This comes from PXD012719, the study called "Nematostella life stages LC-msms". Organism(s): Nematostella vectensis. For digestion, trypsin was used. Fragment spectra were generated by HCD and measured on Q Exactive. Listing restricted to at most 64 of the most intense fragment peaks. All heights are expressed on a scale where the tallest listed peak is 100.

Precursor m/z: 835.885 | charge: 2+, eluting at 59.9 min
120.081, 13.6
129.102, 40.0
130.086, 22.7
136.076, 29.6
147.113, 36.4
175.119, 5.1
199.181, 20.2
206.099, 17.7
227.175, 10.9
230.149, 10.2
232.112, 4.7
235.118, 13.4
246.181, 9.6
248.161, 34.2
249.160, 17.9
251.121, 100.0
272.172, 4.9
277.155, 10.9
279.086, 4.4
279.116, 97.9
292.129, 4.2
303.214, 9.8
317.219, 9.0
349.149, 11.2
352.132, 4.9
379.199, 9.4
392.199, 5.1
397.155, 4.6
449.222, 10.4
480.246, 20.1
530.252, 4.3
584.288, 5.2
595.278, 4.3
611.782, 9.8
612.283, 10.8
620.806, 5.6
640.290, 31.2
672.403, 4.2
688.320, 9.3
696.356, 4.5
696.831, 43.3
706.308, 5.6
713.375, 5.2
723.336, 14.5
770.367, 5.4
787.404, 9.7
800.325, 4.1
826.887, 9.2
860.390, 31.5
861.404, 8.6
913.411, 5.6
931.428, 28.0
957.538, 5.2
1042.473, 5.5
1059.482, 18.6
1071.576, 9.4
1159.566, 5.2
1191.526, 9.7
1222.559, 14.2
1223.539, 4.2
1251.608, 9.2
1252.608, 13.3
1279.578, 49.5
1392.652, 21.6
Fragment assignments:
120.081: imm(F)
129.102: y1-H2O
130.086: y1-NH3
136.076: imm(Y)
147.113: y1
230.149: y2-H2O
248.161: y2
251.121: a2
279.116: b2
292.129: internal YQ
349.149: internal GYQ
379.199: y3
392.199: b3
449.222: b4
480.246: y4
530.252: y9^2+
584.288: a5
595.278: y5
611.782: y10^2+
612.283: b5
640.290: y11^2+
688.320: y12-NH3^2+
696.831: y12^2+
706.308: y6-NH3
723.336: y6
770.367: y13^2+
826.887: precursor-H2O^2+
860.390: y7
913.411: y8-H2O
931.428: y8
1042.473: y9-NH3
1059.482: y9
1191.526: b10
1222.559: y10
1279.578: y11
1392.652: y12
First choice: MFIGYQAHQDTMTK (high)
Modifications: none | Molecular formula: C73H111N19O22S2 | Share of listed intensity explained: 77% | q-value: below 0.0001